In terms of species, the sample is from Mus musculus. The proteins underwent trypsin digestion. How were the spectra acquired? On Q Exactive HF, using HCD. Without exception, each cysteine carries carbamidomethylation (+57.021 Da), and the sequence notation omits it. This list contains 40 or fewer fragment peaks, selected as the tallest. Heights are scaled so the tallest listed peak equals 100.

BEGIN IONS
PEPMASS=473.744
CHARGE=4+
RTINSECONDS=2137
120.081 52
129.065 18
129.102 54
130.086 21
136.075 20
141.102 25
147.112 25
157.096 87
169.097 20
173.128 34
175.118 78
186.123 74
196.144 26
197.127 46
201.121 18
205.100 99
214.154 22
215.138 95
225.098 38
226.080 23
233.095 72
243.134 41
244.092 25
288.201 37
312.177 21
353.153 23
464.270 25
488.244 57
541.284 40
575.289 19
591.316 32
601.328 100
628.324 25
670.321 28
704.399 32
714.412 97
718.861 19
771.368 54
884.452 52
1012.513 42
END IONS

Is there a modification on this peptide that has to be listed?
No, none.

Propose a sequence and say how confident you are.
LENVSLSHQLTETQHR
Chance of being right: 99%
Not ruled out: -

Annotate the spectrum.
175.118,y1
312.177,y2
541.284,y4
670.321,y5
771.368,y6
884.452,y7
1012.513,y8
575.289,y9²⁺
718.861,y12²⁺
243.134,b2
215.138,a2
353.153,int SHQ

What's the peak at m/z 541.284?
The annotation at m/z 541.284 is y4, which stands for the last 4 residues (TQHR), charge 1+.

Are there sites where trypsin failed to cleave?
Zero.

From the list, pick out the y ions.
y1, y2, y4, y5, y6, y7, y8, y9 and y12.